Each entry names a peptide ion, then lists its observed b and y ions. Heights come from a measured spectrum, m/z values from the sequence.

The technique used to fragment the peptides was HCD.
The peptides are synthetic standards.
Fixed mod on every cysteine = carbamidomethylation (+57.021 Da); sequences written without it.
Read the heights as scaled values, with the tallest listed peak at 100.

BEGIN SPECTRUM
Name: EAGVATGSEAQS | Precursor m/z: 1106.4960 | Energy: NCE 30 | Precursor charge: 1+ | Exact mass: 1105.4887
201.087 (28) "b2"
234.108 (90) "y2"
258.108 (57) "b3"
305.146 (52) "y3"
357.177 (54) "b4"
529.262 (52) "b6"
586.283 (33) "b7"
673.315 (75) "b8"
679.289 (100) "y7"
750.326 (57) "y8"
802.358 (66) "b9"
873.395 (84) "b10"
END SPECTRUM

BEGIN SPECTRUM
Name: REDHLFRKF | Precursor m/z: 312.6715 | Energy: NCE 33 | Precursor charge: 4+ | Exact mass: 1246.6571
166.086 (24) "y1"
269.622 (21) "b4++"
283.169 (3) "y6+++"
286.151 (33) "b2"
294.181 (7) "y2"
299.179 (4) "y4++"
318.835 (30) "b7+++"
326.164 (5) "b5++"
355.721 (9) "y5++"
399.698 (3) "b6++"
401.178 (100) "b3"
424.250 (3) "y6++"
450.282 (29) "y3"
538.237 (33) "b4"
597.351 (37) "y4"
651.321 (3) "b5"
710.435 (7) "y5"
END SPECTRUM

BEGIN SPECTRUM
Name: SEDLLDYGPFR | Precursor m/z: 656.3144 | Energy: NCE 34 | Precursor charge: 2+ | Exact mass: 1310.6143
175.119 (10) "y1"
217.082 (39) "b2"
322.187 (1) "y2"
332.109 (100) "b3"
419.240 (11) "y3"
445.193 (12) "b4"
476.262 (32) "y4"
558.277 (2) "b5"
639.325 (93) "y5"
754.352 (79) "y6"
867.436 (61) "y7"
980.520 (21) "y8"
1095.547 (45) "y9"
END SPECTRUM

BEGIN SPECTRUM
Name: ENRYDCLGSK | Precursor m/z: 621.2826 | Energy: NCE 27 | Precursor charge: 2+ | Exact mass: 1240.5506
147.113 (30) "y1"
234.145 (32) "y2"
291.166 (46) "y3"
400.194 (6) "b3"
404.250 (11) "y4"
419.661 (2) "b6++"
476.203 (3) "b7++"
499.740 (3) "y8++"
504.714 (2) "b8++"
556.761 (100) "y9++"
563.257 (3) "b4"
564.281 (45) "y5"
678.284 (44) "b5"
838.315 (18) "b6"
842.371 (10) "y7"
951.399 (29) "b7"
1008.420 (37) "b8"
1095.452 (33) "b9"
END SPECTRUM

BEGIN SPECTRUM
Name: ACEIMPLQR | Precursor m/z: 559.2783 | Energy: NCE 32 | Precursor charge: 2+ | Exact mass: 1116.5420
175.119 (11) "y1"
232.075 (57) "b2"
257.161 (3) "y4++"
303.178 (4) "y2"
361.118 (55) "b3"
416.262 (2) "y3"
474.202 (12) "b4"
513.314 (100) "y4"
523.760 (4) "y8++"
605.242 (1) "b5"
644.355 (82) "y5"
757.439 (59) "y6"
886.482 (86) "y7"
END SPECTRUM

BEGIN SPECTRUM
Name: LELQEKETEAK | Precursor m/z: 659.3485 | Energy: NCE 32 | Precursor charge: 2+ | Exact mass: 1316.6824
147.113 (33) "y1"
218.150 (54) "y2"
243.134 (100) "b2"
347.193 (4) "y3"
356.218 (12) "b3"
448.240 (15) "y4"
481.743 (9) "y8++"
484.277 (5) "b4"
538.285 (81) "y9++"
577.283 (16) "y5"
602.806 (30) "y10++"
613.319 (7) "b5"
705.378 (29) "y6"
834.420 (56) "y7"
870.457 (7) "b7"
962.479 (35) "y8"
971.504 (2) "b8"
1075.563 (49) "y9"
1100.547 (10) "b9"
1171.584 (5) "b10"
1204.606 (7) "y10"
END SPECTRUM

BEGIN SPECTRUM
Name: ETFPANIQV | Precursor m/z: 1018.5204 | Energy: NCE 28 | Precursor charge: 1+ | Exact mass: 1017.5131
246.145 (13) "y2"
546.256 (8) "b5"
641.362 (100) "y6"
660.299 (14) "b6"
773.383 (29) "b7"
788.430 (19) "y7"
END SPECTRUM

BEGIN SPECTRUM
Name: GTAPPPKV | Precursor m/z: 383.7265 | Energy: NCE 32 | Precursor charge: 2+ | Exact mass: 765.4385
118.086 (11) "y1"
246.181 (18) "y2"
325.187 (7) "b7++"
327.166 (73) "b4"
343.234 (21) "y3"
424.219 (45) "b5"
440.287 (100) "y4"
521.272 (9) "b6"
649.367 (2) "b7"
END SPECTRUM

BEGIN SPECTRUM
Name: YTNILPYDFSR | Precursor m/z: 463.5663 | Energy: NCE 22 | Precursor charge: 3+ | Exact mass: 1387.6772
175.119 (2) "y1"
262.627 (4) "y4++"
265.118 (4) "b2"
379.161 (26) "b3"
392.685 (100) "y6++"
409.219 (34) "y3"
449.227 (6) "y7++"
492.245 (59) "b4"
524.246 (69) "y4"
562.790 (23) "y9++"
605.329 (24) "b5"
687.310 (29) "y5"
702.382 (15) "b6"
784.362 (76) "y6"
897.446 (2) "y7"
END SPECTRUM